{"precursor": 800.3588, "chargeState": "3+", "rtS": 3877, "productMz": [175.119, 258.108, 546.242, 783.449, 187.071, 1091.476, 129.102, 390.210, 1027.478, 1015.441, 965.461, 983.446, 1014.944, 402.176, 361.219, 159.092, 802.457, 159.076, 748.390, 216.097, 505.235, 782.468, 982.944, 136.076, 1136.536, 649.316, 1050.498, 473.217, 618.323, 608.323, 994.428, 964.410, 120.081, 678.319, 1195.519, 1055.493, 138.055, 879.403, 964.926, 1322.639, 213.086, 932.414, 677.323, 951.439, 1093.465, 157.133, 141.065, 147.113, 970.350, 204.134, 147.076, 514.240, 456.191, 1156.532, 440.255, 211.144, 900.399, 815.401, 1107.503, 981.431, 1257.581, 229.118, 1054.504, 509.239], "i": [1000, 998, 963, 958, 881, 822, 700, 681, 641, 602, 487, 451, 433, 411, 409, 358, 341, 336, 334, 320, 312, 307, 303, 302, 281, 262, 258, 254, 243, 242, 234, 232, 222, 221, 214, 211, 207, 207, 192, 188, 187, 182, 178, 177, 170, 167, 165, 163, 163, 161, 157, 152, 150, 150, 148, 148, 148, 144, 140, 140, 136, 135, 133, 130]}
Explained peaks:
| m/z | ion |
|---|---|
| 175.119 | y(1) |
| 390.210 | y(4) |
| 505.235 | y(5) |
| 618.323 | y(6) |
| 879.403 | y(8) |
| 994.428 | y(9) |
| 1091.476 | y(10) |
| 546.242 | y(10)++ |
| 964.410 | y(17)++ |
| 1014.944 | y(18)++ |
| 187.071 | b(2) |
| 258.108 | b(3) |
| 1195.519 | b(11) |
| 815.401 | y(8)-CH4SO |
| 1027.478 | y(10)-CH4SO |
| 982.944 | y(18)-CH4SO++ |
| 159.076 | a(2) |
| 216.097 | internal-GSA |
| 983.446 | y(18)-CH4SO++ isotope |
| 1015.441 | y(18)++ isotope |
Sequence: GEALTEETDVQLPDNM[+15.9949]IDGSAR with a sodium ion in place of a proton (+21.982 Da) (unlocalised)
ID confidence: high
Observed mass: 2398.055 Da

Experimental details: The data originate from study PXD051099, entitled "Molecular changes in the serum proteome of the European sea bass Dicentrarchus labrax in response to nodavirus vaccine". The origin of the sample is Dicentrarchus labrax. The sample: material: blood serum. Peptides were produced with trypsin as the protease. MS/MS acquired on Orbitrap Exploris 480.